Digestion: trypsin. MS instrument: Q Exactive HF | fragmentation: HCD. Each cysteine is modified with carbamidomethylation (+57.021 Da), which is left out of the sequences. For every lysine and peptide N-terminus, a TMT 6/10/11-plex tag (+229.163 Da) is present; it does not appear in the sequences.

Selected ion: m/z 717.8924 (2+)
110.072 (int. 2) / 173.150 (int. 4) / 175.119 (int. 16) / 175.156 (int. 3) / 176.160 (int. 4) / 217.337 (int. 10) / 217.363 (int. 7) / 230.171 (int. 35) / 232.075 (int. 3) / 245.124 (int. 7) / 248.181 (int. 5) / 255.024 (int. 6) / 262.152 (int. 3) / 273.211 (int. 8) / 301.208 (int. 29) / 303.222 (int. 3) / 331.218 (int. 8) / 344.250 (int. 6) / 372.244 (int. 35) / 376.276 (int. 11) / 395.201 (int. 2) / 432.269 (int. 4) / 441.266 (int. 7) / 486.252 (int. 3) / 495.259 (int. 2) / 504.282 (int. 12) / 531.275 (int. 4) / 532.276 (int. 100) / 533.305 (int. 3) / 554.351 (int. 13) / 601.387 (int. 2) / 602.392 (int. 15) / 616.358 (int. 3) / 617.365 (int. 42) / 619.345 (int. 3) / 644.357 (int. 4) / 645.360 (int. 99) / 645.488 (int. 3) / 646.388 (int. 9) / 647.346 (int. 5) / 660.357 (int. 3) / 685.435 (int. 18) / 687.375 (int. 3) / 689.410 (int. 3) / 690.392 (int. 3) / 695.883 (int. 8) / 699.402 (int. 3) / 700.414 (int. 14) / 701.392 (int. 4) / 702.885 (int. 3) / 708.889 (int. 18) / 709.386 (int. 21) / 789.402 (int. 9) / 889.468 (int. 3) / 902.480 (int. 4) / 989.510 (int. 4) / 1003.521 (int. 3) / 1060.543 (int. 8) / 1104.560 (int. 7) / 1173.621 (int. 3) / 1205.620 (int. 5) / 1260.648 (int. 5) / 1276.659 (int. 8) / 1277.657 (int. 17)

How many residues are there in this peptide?
The peptide has 11 residues.

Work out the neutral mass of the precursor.
1433.770 Da, from (m/z − 1.00728) × 2.

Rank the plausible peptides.
TTNNELSAISR (99%)

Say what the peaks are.
y1+ 175.119 | cleaved tag 230.171 | y2-NH3+ 245.124 | y2+ 262.152 | a1+ 303.222 | b1+ 331.218 | b2+ 432.269 | y5+ 533.305 | y6+ 646.388 | b4+ 660.357 | p-H2O++ 708.889 | p-NH3++ 709.386 | b5+ 789.402 | y8+ 889.468 | b6+ 902.480 | b7+ 989.510 | y9+ 1003.521 | b8+ 1060.543 | y10+ 1104.560 | b9+ 1173.621 | b10+ 1260.648